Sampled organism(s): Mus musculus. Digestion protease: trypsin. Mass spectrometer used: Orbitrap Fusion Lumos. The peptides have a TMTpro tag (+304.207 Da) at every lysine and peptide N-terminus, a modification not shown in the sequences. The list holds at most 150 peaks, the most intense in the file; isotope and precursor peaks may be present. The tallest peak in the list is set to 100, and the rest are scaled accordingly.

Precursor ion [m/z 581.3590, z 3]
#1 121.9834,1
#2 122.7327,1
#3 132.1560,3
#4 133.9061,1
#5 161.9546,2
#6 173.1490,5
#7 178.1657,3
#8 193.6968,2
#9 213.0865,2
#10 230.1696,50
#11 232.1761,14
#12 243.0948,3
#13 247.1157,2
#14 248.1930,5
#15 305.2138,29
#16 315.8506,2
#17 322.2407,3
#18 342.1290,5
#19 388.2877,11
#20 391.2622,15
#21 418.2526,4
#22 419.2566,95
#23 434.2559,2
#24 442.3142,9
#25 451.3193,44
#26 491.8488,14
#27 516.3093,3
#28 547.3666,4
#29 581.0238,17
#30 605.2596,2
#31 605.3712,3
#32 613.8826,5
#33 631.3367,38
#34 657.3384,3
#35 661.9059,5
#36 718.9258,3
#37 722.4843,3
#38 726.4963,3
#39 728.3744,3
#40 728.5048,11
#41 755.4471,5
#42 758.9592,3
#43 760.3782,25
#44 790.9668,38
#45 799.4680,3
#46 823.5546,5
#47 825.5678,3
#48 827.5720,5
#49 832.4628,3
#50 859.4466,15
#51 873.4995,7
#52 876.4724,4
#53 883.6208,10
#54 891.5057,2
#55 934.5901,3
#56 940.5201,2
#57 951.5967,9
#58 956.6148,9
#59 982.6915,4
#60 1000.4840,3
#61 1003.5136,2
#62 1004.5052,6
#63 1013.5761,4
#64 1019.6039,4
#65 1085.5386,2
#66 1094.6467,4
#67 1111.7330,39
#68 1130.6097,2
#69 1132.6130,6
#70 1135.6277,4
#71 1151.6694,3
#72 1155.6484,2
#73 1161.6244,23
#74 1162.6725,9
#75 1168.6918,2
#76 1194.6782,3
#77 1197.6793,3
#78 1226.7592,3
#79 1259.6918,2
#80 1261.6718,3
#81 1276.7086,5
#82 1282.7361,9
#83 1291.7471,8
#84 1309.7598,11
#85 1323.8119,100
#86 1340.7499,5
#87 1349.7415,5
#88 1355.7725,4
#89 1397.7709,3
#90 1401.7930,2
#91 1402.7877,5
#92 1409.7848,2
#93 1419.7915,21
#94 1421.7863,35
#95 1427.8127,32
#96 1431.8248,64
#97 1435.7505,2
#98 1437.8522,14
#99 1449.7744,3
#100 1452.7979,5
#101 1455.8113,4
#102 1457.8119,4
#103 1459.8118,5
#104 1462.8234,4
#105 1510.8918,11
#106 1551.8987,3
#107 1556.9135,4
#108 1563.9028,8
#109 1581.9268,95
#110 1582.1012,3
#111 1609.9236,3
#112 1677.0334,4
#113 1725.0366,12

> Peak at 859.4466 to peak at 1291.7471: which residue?
The distance between the peaks is 432.3005, which fits the residue mass of lysine (K) with a TMTpro tag, 432.3021.

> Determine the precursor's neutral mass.
1741.055 Da [(m/z − 1.00728) × 3].

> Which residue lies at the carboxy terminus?
K, that is, lysine.

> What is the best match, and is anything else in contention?
NPDEVKK (99%)

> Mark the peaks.
1323.8119 is y6, 419.2566 is b1, 451.3193 is y1, 1111.7330 is y4, 631.3367 is b3, 305.2138 is intact tag, 760.3782 is b4, 859.4466 is b5, 391.2622 is a1, 491.8488 is y3²⁺, 883.6208 is y2, 442.3142 is y2²⁺, 1291.7471 is b6, 873.4995 is int(PDEVK), 613.8826 is y5²⁺, 342.1290 is int(PDE), 547.3666 is y4-H2O²⁺, 982.6915 is y3, 516.3093 is b2, 1226.7592 is y5, 605.3712 is y5-NH3²⁺

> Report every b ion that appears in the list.
b1, b2, b3, b4, b5 and b6.

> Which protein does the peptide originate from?
Parvalbumin alpha (Pvalb, P32848), residues 40 to 46.

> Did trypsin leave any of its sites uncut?
1, namely after K6.